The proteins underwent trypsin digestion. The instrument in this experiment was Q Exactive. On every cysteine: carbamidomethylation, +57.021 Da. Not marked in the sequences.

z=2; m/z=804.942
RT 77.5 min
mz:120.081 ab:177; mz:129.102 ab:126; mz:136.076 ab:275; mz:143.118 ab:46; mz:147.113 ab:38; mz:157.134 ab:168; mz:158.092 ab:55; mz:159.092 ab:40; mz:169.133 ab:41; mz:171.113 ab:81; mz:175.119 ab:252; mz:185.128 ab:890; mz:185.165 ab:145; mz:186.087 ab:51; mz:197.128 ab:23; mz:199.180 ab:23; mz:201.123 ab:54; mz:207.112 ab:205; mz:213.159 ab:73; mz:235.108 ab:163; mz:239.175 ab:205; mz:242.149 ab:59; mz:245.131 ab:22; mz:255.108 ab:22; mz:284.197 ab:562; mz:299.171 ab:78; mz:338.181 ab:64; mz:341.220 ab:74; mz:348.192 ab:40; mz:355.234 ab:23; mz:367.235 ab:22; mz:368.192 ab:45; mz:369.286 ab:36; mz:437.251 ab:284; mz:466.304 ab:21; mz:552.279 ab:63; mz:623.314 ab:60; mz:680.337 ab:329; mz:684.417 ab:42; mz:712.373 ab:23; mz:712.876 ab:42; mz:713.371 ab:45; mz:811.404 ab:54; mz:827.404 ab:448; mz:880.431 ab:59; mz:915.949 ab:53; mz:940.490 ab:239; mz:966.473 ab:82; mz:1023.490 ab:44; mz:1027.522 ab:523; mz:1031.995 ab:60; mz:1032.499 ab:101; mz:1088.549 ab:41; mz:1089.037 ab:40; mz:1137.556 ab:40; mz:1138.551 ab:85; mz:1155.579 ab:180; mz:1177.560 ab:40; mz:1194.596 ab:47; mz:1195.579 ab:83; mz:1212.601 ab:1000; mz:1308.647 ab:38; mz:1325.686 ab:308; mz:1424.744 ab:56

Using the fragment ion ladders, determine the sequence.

The precursor ion at m/z 804.942 carries charge 2+, so its neutral mass is 1607.869 Da.

We read the y series from the C-terminus, starting from water plus a proton (19.018):
y1 175.119: +156.101 = R
y2 338.181: +163.062 = Y
y3 437.251: +99.070 = V
y4 552.279: +115.028 = D
y5 623.314: +71.035 = A
y6 680.337: +57.023 = G
y7 827.404: +147.067 = F
y8 940.490: +113.086 = L/I
y9 1027.522: +87.032 = S
y10 1155.579: +128.057 = Q
y11 1212.601: +57.022 = G
y12 1325.686: +113.085 = L/I
y13 1424.744: +99.058 = V
Remainder from the last y ion to MH+: 184.13 = a gap consistent with A + L/I

b-ion series, N-terminus onward, starting at 1.007 (a proton):
b2 185.128: +184.121 = a gap consistent with A + L/I
b3 284.197: +99.069 = V

Sequence with mass gaps: [184.121 Da]VLGQSLFGADVYR. Read L as L or I.

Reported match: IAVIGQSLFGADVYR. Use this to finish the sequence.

The gap of 184.121 is IA, calculated 184.121.
Its calculated mass is 1607.867 Da, and the precursor gives 1607.869.

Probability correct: 0.99
Explained peaks:
120.081 → imm F
136.076 → imm Y
143.118 → internal AV-CO
157.134 → a2
158.092 → y1-NH3
171.113 → internal AV
175.119 → y1
185.128 → b2
185.165 → internal VI-CO
186.087 → internal GQ
201.123 → internal SL
213.159 → internal VI
284.197 → b3
299.171 → internal IGQ
338.181 → y2
341.220 → internal AVIG
348.192 → internal SLF
437.251 → y3
552.279 → y4
623.314 → y5
680.337 → y6
712.876 → y13++
713.371 → y13++ isotope
827.404 → y7
940.490 → y8
1027.522 → y9
1138.551 → y10-NH3
1155.579 → y10
1194.596 → y11-H2O
1195.579 → y11-NH3
1212.601 → y11
1308.647 → y12-NH3
1325.686 → y12
1424.744 → y13